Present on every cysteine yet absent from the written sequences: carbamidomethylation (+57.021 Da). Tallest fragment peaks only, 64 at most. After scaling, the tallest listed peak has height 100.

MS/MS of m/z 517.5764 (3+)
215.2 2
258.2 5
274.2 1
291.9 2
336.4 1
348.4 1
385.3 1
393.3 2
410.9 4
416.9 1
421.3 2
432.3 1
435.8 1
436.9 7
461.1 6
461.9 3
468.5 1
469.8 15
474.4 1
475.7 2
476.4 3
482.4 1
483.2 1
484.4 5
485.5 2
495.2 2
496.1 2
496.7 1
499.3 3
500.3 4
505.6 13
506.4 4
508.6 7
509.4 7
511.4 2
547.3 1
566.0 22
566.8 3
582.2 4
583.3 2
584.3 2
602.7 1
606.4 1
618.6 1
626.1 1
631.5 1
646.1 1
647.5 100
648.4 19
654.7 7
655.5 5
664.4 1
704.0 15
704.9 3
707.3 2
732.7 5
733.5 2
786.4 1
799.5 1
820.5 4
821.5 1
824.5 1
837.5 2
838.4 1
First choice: SGIYYYDEEQKR [very likely]
Elemental formula: C69H99N17O24; Calculated mass: 1549.7049 Da; Share of listed intensity explained: 49%; Bonds covered: 4 of 11; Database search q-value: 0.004; Order not fixed by the main ion series: S1-G2, Y6-R12
Fragment matches:
215.2 2 unknown
258.2 5 b(3)
274.2 1 unknown
291.9 2 unknown
336.4 1 unknown
348.4 1 unknown
385.3 1 unknown
393.3 2 unknown
410.9 4 unknown
416.9 1 unknown
421.3 2 b(4)
432.3 1 unknown
435.8 1 unknown
436.9 7 unknown
461.1 6 unknown
461.9 3 unknown
468.5 1 unknown
469.8 15 y(10)+++
474.4 1 unknown
475.7 2 unknown
476.4 3 unknown
482.4 1 unknown
483.2 1 unknown
484.4 5 y(7)++
485.5 2 unknown
495.2 2 unknown
496.1 2 unknown
496.7 1 unknown
499.3 3 unknown
500.3 4 unknown
505.6 13 unknown
506.4 4 unknown
508.6 7 unknown
509.4 7 unknown
511.4 2 unknown
547.3 1 unknown
566.0 22 y(8)++
566.8 3 unknown
582.2 4 unknown
583.3 2 unknown
584.3 2 unknown
602.7 1 unknown
606.4 1 unknown
618.6 1 unknown
626.1 1 unknown
631.5 1 unknown
646.1 1 unknown
647.5 100 y(9)++
648.4 19 unknown
654.7 7 unknown
655.5 5 unknown
664.4 1 unknown
704.0 15 y(10)++
704.9 3 unknown
707.3 2 unknown
732.7 5 unknown
733.5 2 unknown
786.4 1 unknown
799.5 1 unknown
820.5 4 unknown
821.5 1 unknown
824.5 1 unknown
837.5 2 unknown
838.4 1 unknown

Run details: Sample origin: Magallana gigas. Conditions of this sample: material: gill mitochondria; extract: phosphoprotein-enriched mitochondrial proteins. The protease here was trypsin. Fragment tolerance: 0.5 m/z.